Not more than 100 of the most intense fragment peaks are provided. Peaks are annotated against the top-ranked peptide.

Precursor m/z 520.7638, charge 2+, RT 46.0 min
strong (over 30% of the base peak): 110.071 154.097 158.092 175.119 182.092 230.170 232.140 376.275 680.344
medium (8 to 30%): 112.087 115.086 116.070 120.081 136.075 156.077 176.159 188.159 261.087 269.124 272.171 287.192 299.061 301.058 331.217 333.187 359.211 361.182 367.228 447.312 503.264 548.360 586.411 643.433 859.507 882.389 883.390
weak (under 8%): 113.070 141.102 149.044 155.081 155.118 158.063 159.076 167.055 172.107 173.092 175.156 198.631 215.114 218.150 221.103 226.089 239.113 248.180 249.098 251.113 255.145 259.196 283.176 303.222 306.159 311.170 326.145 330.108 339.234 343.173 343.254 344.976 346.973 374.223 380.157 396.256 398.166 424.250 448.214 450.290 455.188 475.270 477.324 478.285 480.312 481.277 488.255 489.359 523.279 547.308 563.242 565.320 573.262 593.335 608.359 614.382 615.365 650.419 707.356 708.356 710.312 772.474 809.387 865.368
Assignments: y1 +R at 175.119 | y2 +G at 232.140 | y3 +E at 361.182 | y5 +SD at 563.242 | y6 +F at 710.312 | b1 +(+229.16)-T at 331.217 | b2 +F at 478.285 | b3 +S at 565.320 | b4 +D at 680.344 | b5 +E at 809.387 | y1-NH3 at 158.092 | y2-NH3 at 215.114 | y3-H2O at 343.173 | b3-H2O at 547.308 | a1 at 303.222 | a2 at 450.290 | immonium R-NH3 at 112.087 | immonium F at 120.081 | intact tag at 230.170
Putative IDs:
#1 (+229.16)-TFSDEGR (99%)
Elemental formula: C41[13C]4H70N11[15N]O16 | Calculated monoisotopic mass: 1039.5137 Da | Intensity explained: 32% | Bond coverage: 6 of 6 | Neutral mass: 1039.513 Da

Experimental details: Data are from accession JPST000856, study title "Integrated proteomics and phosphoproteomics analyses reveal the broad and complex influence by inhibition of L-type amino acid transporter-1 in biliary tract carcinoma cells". The biological material was derived from Homo sapiens. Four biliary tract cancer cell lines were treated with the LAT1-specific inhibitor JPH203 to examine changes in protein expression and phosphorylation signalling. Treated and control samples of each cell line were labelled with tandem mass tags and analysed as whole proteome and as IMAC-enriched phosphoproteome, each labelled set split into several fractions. Sample conditions: strain: KKU-213; material: biliary tract cancer cells; extract: whole proteome. Enzyme used for proteolysis: trypsin. Spectra from Q Exactive.